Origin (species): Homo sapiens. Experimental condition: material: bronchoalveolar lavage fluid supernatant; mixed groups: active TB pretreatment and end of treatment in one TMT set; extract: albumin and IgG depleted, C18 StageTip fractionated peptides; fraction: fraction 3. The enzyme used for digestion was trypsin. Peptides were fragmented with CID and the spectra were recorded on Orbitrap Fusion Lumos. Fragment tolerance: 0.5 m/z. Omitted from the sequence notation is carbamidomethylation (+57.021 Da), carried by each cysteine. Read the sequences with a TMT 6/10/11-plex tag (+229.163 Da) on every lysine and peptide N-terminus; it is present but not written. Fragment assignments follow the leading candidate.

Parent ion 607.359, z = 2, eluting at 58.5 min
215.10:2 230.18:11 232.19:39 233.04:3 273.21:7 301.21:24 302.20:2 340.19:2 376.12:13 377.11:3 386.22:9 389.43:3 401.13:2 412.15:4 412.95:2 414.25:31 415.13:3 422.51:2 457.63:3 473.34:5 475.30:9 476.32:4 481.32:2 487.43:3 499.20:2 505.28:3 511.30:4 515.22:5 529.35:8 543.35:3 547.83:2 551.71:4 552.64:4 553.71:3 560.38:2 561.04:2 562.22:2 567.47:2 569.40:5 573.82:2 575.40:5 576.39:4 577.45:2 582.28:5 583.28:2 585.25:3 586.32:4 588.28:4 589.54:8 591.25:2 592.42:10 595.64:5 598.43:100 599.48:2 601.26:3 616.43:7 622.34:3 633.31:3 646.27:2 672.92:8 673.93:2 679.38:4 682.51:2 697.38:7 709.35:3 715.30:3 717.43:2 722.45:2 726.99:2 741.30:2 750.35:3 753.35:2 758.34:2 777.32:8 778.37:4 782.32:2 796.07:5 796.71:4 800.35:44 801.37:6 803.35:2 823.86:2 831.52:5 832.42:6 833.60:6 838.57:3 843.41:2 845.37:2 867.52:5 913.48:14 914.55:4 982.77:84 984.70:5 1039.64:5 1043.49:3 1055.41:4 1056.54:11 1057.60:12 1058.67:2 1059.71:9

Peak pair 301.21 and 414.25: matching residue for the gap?
With a residue mass of 113.08, leucine or isoleucine (L/I) matches the gap of 113.04.

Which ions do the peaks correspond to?
y2-17	215.10
y2	232.19
a1	273.21
b1	301.21
a2	386.22
y4-17	401.13
b2	414.25
b2 isotope	415.13
y5-18	499.20
b3	511.30
y6-18	586.32
b4-18	592.42
precursor-18^2	598.43
b5-18	679.38
b5	697.38
y8	800.35
y8 isotope	801.37
b7	867.52
y9	913.48
y9 isotope	914.55
b9	1039.64

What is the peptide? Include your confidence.
ALPVSVADGR - 0.99

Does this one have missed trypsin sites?
The peptide contains none.